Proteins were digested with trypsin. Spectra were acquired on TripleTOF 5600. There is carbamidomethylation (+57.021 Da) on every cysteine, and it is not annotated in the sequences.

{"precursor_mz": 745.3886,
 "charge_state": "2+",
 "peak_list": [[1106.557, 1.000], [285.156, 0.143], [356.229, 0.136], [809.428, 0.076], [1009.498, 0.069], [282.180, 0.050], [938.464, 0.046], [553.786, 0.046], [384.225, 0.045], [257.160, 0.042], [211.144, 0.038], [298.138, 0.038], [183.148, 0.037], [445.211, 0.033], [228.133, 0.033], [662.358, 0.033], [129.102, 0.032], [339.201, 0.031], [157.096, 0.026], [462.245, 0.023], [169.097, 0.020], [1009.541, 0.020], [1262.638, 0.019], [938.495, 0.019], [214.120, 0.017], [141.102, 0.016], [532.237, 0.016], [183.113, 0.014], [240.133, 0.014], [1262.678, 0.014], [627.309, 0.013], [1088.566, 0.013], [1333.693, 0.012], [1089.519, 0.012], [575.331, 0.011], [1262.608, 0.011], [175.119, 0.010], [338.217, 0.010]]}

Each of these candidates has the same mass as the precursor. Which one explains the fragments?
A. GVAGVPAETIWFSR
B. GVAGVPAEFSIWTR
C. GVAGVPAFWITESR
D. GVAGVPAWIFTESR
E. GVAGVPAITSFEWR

Final answer: B, GVAGVPAEFSIWTR. b and y ions matched: 12 for A, 15 for B, 11 for C, 11 for D and 11 for E.

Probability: 0.99
Peak identities: 175.119 -> y1, 462.245 -> y3, 575.331 -> y4, 662.358 -> y5, 809.428 -> y6, 938.464 -> y7, 1009.498 -> y8, 1106.557 -> y9, 553.786 -> y9 2+, 1262.638 -> y11, 1333.693 -> y12, 157.096 -> b2, 228.133 -> b3, 285.156 -> b4, 384.225 -> b5, 445.211 -> y3-NH3, 1088.566 -> y9-H2O, 1089.519 -> y9-NH3, 129.102 -> a2, 257.160 -> a4, 356.229 -> a5, 141.102 -> int. PA-CO, 169.097 -> int. PA, 298.138 -> int. PAE, 532.237 -> int. PAEFS